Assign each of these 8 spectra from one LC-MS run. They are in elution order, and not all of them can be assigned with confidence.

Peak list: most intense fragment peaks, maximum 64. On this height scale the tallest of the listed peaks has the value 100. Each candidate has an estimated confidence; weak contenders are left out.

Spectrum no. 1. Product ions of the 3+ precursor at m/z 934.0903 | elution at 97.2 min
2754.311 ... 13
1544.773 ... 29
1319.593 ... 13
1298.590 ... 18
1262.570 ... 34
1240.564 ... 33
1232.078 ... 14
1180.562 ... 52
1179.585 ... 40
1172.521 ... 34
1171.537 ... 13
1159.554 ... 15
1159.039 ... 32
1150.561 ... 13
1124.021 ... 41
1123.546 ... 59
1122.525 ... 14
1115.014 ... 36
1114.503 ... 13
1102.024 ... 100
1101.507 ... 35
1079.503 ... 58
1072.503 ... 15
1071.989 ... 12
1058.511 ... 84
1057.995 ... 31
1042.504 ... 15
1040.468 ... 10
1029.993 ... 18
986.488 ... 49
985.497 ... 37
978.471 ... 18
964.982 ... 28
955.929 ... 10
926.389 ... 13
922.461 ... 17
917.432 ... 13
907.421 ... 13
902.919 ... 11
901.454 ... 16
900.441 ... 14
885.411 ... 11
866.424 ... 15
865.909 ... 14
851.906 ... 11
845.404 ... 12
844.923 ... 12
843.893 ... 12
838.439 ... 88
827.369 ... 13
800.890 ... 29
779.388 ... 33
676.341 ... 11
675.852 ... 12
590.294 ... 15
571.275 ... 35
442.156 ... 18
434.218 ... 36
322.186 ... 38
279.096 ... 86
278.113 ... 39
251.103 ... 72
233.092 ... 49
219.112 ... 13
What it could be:
1. [Carbamyl]-YDYNSGEELESYKGHFGPIHC[Carbamidomethyl]VR | strong, 85%
2. anything else | very weak, 15%
Explained intensity: 22%
Precursor neutral mass: 2799.249 Da
Explained peaks: y3 (434.218), y4 (571.275), y7 (838.439), y8 (985.497), y10 (1179.585), y10(2+) (590.294), y13(2+) (779.388), y15(2+) (900.441), y16(2+) (964.982), y18(2+) (1057.995), y19(2+) (1101.507)

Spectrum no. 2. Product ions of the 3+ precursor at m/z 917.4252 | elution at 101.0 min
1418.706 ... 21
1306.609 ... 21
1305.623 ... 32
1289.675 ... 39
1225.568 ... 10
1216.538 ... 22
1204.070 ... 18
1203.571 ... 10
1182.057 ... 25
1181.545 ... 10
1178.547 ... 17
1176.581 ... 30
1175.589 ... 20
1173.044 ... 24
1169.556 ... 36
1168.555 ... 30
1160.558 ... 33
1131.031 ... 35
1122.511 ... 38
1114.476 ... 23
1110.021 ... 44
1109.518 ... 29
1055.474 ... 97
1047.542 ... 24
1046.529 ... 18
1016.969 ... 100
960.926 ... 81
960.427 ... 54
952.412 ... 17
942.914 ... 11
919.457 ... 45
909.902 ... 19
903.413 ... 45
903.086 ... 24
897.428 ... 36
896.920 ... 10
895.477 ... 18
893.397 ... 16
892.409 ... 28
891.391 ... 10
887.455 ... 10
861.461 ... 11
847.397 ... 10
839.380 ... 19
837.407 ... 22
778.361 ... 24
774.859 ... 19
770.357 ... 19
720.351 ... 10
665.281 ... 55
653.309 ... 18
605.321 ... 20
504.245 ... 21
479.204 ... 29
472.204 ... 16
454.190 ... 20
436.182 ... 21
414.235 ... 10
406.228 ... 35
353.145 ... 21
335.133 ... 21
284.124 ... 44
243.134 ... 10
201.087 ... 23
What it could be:
1. EATSTGK[Carbamyl]LNQENEHIYNLWC[Carbamidomethyl]SGR | strong, 90%
2. [Carbamyl]-EATSTGKLNQENEHIYNLWC[Carbamidomethyl]SGR | very weak, 10%
The doubt is over which residue is modified.
Explained intensity: 52%
Precursor neutral mass: 2749.254 Da
Explained peaks under the best match: y4 (479.204), y5 (665.281), y6 (778.361), y7 (892.409), y8 (1055.474), y9 (1168.555), y10 (1305.623), y10(2+) (653.309), y12(2+) (774.859), y13(2+) (839.380), y14(2+) (903.413), y15(2+) (960.427), y16(2+) (1016.969), y18(2+) (1131.031), y19(2+) (1181.545), b2 (201.087), b20(2+) (1216.538), y18-17(2+) (1122.511), y19-17(2+) (1173.044), b3-18 (284.124), b5-18 (472.204), y15(2+) iso1 (960.926), y9 iso1 (1169.556), y19(2+) iso1 (1182.057)

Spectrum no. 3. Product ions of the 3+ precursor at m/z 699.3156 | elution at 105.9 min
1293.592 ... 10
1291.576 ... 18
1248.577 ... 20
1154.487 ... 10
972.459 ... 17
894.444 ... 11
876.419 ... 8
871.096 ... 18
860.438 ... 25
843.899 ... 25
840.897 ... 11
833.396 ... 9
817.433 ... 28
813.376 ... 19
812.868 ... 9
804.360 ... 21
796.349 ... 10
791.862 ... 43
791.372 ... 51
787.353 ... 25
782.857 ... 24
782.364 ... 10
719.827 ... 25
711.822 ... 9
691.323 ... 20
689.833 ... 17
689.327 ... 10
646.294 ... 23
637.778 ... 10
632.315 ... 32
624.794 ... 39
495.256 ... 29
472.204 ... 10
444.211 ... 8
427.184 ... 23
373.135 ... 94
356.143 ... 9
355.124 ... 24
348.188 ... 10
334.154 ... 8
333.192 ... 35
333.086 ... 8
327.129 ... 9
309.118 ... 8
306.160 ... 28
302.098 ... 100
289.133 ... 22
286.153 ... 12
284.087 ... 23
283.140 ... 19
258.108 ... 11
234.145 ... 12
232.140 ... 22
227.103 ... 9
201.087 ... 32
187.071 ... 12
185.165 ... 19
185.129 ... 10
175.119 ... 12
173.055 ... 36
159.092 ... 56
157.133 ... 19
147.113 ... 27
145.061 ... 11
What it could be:
1. DGEAVWFGC[Carbamidomethyl]DVGK[Carbamyl]HFNSK | very strong, 99%
Explained intensity: 52%
Precursor neutral mass: 2094.925 Da
Explained peaks: y1 (147.113), y2 (234.145), y3 (348.188), y4 (495.256), y5 (632.315), y7 (860.438), y11 (1291.576), y11(2+) (646.294), y12(2+) (719.827), y13(2+) (812.868), b2 (173.055), b3 (302.098), b4 (373.135), b5 (472.204), y11-17(2+) (637.778), y13-17(2+) (804.360), b3-18 (284.087), b4-18 (355.124), a2 (145.061), a5 (444.211), int GE (187.071), int EA (201.087), int GEA (258.108), int VW (286.153), int WF-28 (306.160), int GC[Carbamidomethyl]D (333.086), int WF (334.154), W immonium (159.092)

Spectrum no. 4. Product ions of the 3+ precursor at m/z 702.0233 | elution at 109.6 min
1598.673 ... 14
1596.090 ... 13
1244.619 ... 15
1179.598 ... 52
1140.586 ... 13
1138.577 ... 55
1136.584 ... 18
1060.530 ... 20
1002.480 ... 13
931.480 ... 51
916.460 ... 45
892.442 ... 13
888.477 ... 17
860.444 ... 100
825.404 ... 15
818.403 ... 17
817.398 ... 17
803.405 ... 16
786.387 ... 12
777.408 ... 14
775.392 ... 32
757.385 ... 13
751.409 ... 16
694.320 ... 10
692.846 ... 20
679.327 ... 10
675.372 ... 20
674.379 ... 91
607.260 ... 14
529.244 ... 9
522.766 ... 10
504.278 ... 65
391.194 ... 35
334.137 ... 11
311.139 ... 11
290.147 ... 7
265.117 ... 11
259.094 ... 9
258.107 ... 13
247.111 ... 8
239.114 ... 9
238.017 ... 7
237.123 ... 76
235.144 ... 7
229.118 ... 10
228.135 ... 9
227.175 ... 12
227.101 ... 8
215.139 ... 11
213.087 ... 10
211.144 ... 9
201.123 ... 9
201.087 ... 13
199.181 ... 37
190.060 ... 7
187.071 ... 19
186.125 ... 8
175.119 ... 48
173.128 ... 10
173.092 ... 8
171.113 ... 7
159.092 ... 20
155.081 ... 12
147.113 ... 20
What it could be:
1. GPWEHPLVQEAGEGILSER | very strong, 99%
Explained intensity: 56%
Precursor neutral mass: 2103.048 Da
Explained peaks: y1 (175.119), y3 (391.194), y4 (504.278), y6 (674.379), y8 (860.444), y9 (931.480), y10 (1060.530), b2 (155.081), b5 (607.260), b7 (817.398), b8 (916.460), b9(2+) (522.766), b11 (1244.619), y7-17 (786.387), b17-17(2+) (892.442), a8 (888.477), int GI (171.113), int EA-28 (173.092), int LS-28 (173.128), int GE (187.071), int IL-28 (199.181), int EA (201.087), int LS (201.123), int PL (211.144), int IL (227.175), int VQ (228.135), int QE (258.107), W immonium (159.092), b7 iso1 (818.403)

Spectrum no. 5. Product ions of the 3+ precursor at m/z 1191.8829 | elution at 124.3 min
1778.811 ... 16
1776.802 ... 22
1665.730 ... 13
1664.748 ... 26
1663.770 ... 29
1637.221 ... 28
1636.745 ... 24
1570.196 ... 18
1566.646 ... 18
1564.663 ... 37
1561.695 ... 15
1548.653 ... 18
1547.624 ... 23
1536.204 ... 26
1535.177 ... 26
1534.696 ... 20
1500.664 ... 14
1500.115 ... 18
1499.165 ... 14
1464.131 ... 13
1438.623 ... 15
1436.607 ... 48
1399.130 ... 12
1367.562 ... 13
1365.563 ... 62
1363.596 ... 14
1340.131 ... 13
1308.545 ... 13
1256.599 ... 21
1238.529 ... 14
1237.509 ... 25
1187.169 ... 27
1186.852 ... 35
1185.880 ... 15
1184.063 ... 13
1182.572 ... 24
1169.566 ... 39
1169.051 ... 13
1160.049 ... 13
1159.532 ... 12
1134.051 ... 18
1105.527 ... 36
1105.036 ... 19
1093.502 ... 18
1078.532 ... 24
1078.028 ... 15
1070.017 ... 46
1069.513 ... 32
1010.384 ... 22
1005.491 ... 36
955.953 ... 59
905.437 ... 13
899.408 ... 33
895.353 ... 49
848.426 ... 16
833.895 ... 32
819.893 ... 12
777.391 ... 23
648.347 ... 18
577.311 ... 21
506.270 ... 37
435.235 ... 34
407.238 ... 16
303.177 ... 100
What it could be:
1. SPLHAAAEAGHVDIC[Carbamidomethyl]HMLVQAGANIDTC[Carbamidomethyl]SEDQR | very strong, 99%
Explained intensity: 64%
Precursor neutral mass: 3572.627 Da
Explained peaks: y2 (303.177), y7 (895.353), y8 (1010.384), y10 (1237.509), y11 (1308.545), y12 (1365.563), y13 (1436.607), y14 (1564.663), y16 (1776.802), y20(2+) (1159.532), y24(2+) (1363.596), y25(2+) (1399.130), y27(2+) (1499.165), y28(2+) (1534.696), y29(2+) (1570.196), b4 (435.235), b5 (506.270), b6 (577.311), b7 (648.347), b8 (777.391), b9 (848.426), b10 (905.437), b13 (1256.599), b16(2+) (833.895), b17(2+) (899.408), b18(2+) (955.953), b19(2+) (1005.491), b20(2+) (1069.513), b21(2+) (1105.036), b23(2+) (1169.051), b26(2+) (1340.131), y14-17 (1547.624), y29-17(2+) (1561.695), b23-18(2+) (1160.049), a4 (407.238), precursor-18(3+) (1185.880), b20(2+) iso1 (1070.017)

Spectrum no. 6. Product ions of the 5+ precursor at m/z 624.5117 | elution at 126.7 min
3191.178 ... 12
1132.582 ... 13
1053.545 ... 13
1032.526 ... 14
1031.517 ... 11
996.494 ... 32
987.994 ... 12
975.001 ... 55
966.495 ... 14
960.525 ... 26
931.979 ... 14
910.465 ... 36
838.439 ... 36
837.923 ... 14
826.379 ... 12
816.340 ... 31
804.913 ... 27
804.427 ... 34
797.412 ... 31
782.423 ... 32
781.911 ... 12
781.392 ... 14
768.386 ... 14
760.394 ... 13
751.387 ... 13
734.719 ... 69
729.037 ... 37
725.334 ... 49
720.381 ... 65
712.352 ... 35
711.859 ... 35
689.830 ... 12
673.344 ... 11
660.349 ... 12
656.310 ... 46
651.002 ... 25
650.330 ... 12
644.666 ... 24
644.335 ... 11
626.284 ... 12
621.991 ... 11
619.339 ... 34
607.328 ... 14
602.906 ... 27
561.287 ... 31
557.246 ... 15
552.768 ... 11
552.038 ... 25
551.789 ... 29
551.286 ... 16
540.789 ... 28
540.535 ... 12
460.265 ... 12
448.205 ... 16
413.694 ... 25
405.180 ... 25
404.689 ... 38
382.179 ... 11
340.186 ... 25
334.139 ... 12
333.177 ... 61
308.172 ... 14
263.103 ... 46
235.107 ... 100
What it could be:
1. [Carbamyl]-VAHSFNC[Carbamidomethyl]TPIEGMLSHQLKQHVIDGEK | moderate, 70%
2. VAHSFNC[Carbamidomethyl]TPIEGMLSHQLK[Carbamyl]QHVIDGEK | very weak, 20%
The doubt is over which residue is modified.
Precursor neutral mass: 3117.522 Da
Explained peaks under the best match: y3 (333.177), y4 (448.205), y5 (561.287), y6 (660.349), y7 (797.412), y16(2+) (910.465), y16(3+) (607.328), y17(2+) (975.001), y17(3+) (650.330), y19(3+) (720.381), y13-17(2+) (751.387), y17-17(2+) (966.495), int PIE (340.186)

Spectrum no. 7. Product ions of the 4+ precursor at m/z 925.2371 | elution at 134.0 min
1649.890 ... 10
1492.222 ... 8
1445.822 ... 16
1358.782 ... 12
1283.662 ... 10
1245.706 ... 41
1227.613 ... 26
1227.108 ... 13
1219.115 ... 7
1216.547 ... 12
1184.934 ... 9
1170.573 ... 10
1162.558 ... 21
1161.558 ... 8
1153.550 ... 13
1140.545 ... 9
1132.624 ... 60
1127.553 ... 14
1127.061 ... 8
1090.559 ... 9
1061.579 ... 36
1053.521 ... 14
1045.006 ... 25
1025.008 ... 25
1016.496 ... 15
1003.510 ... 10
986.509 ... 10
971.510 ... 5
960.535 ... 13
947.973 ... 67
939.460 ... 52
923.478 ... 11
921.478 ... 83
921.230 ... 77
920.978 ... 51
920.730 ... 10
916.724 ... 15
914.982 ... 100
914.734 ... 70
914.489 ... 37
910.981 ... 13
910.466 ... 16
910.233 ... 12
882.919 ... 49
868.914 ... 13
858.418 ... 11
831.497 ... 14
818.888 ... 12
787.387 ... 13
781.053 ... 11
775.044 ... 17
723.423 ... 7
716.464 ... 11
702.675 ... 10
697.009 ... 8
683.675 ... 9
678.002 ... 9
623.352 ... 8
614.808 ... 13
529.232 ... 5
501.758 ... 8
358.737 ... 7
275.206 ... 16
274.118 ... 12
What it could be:
1. NREELGFRPEYSASQLK[Carbamyl]GFSLLATEDKEALKK | very strong, 99%
Explained intensity: 59%
Precursor neutral mass: 3696.919 Da
Explained peaks: y2 (275.206), y6 (716.464), y6(2+) (358.737), y7 (831.497), y8 (960.535), y9 (1061.579), y10 (1132.624), y11 (1245.706), y11(2+) (623.352), y12 (1358.782), y13 (1445.822), y13(2+) (723.423), y15 (1649.890), b4 (529.232), b8(2+) (501.758), b10(2+) (614.808), b14(2+) (818.888), b15(2+) (882.919), b16(2+) (939.460), b17(2+) (1025.008), b17(3+) (683.675), b18(2+) (1053.521), b18(3+) (702.675), b19(2+) (1127.061), b20(2+) (1170.573), b21(2+) (1227.108), b22(2+) (1283.662), b17-17(2+) (1016.496), b18-17(2+) (1045.006), b20-18(2+) (1161.558), precursor-18(4+) (920.730), precursor-17(4+) (920.978), precursor-17(4+) iso1 (921.230), precursor-17(4+) iso2 (921.478), b19(2+) iso1 (1127.553), b21(2+) iso1 (1227.613)

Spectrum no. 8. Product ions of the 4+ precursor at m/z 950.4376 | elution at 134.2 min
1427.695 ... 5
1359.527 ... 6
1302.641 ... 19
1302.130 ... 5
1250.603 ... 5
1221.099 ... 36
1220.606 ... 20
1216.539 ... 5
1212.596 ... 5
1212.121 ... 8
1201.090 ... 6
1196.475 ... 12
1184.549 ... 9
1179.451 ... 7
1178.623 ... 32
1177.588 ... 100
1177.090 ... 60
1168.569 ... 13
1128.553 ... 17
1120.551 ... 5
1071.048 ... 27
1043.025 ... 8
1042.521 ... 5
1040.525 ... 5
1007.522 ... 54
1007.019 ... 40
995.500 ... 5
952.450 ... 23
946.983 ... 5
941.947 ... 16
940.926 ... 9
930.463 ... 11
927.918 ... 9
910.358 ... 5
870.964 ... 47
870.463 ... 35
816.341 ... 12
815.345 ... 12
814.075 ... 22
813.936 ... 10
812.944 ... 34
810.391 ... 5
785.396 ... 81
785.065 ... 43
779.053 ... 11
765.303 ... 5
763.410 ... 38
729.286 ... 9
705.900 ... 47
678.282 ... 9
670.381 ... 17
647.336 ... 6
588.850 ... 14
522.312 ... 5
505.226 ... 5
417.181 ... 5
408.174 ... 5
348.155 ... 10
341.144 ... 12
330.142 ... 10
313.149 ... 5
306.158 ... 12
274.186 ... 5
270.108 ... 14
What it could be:
1. YSPYSSSSSSYYSPDGALC[Carbamidomethyl]DVDAYGTVQLRPLHR | strong, 90%
Explained intensity: 74%
Precursor neutral mass: 3797.721 Da
Explained peaks: y4 (522.312), y10(2+) (588.850), y11(2+) (670.381), y12(2+) (705.900), y13(2+) (763.410), y14(2+) (812.944), y15(2+) (870.463), y17(2+) (1007.019), y18(2+) (1042.521), y19(2+) (1071.048), y20(2+) (1128.553), y21(2+) (1177.090), y21(3+) (785.065), y22(2+) (1220.606), y22(3+) (814.075), y23(2+) (1302.130), b3 (348.155), b11 (1196.475), b12 (1359.527), y16-17(2+) (941.947), y21-17(2+) (1168.569), b3-18 (330.142), int PDG (270.108), int PDGA (341.144), y21(3+) iso1 (785.396), y15(2+) iso1 (870.964), y17(2+) iso1 (1007.522), y18(2+) iso1 (1043.025), y21(2+) iso1 (1177.588), y22(2+) iso1 (1221.099)

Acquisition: The sample was prepared from Homo sapiens. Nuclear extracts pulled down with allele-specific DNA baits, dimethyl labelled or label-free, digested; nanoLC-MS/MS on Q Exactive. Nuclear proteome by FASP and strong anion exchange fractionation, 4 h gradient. Experimental condition: strain: LoVo. The peptides result from digestion with trypsin. Dissociation method: HCD.